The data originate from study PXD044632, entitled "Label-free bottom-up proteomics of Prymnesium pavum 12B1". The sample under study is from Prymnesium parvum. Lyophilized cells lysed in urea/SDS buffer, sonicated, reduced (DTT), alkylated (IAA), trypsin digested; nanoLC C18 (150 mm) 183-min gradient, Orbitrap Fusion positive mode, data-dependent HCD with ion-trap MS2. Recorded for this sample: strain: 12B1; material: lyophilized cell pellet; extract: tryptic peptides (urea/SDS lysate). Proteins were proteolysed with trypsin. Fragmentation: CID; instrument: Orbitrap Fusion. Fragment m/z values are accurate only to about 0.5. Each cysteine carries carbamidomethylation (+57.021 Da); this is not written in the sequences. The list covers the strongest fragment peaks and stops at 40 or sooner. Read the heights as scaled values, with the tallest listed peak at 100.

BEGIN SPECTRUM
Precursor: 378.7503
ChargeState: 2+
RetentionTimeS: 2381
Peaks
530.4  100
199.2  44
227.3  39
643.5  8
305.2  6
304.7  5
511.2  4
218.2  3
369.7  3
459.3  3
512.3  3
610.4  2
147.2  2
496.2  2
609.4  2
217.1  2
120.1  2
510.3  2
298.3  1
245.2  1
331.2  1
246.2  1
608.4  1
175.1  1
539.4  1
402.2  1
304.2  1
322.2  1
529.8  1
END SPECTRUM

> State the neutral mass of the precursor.
Take the m/z, subtract 1.00728, multiply what remains by 2, and you get 755.486 Da.

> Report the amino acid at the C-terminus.
Lysine, i.e. K.

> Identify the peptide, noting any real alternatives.
LLAQIAK
Assignment confidence: almost certain, 99%

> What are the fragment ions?
147.2 y1, 218.2 y2, 459.3 y4, 530.4 y5, 643.5 y6, 227.3 b2, 610.4 b6, 199.2 a2, 369.7 precursor-H2O^2

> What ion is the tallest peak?
m/z 530.4 = y5; the last 5 residues (AQIAK), charge 1+.

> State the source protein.
formate--tetrahydrofolate ligase (AB1Y20_009274, A0AB34K080), residues 503 to 509.

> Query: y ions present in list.
y1, y2, y4, y5 and y6.